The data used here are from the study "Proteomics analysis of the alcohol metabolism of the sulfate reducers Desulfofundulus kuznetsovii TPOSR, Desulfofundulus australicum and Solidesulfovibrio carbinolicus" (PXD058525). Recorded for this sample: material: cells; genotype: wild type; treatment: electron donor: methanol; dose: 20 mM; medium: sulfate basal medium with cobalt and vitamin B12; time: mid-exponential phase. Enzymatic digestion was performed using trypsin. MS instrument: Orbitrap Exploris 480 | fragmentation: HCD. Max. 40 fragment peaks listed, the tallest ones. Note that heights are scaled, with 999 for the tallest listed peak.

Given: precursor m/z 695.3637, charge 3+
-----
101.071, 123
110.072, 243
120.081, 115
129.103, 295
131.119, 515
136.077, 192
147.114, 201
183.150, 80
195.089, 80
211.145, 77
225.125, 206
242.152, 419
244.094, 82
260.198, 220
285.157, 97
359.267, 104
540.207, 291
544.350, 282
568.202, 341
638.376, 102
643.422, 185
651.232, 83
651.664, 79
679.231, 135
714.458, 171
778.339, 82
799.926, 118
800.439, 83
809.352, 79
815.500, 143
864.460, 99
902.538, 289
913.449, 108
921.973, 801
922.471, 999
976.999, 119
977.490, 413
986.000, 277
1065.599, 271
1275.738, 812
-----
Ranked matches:
1. IQDEEGHPLYSTAVGQVLK	0.99
Modifications: none | Formula: C92H146N24O31 | Monoisotopic mass: 2083.0586 Da | Error: +5.1 ppm | Backbone bonds with an ion: 14 of 18 | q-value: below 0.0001 | Protein match: (Fe-S)-binding protein (C3Y92_09480, A0A4P6HN49) | Residues: 390-408 | Precursor neutral mass: 2083.069 Da | Order not shown by the fragments: E5-H7, P8-L9, G15-Q16
Labelled peaks:
- 147.114: y1
- 260.198: y2
- 359.267: y3
- 544.350: y5
- 643.422: y6
- 714.458: y7
- 815.500: y8
- 902.538: y9
- 1065.599: y10
- 1275.738: y12
- 638.376: y12^2
- 799.926: y15^2
- 864.460: y16^2
- 921.973: y17^2
- 986.000: y18^2
- 242.152: b2
- 809.352: b7
- 129.103: y1-H2O
- 913.449: y17-NH3^2
- 976.999: y18-H2O^2
- 977.490: y18-NH3^2
- 225.125: b2-NH3
- 183.150: int. PL-CO
- 195.089: int. GH
- 211.145: int. PL
- 244.094: int. QD
- 285.157: int. VGQ
- 101.071: immonium Q
- 110.072: immonium H
- 136.077: immonium Y
- 922.471: y17^2 M+1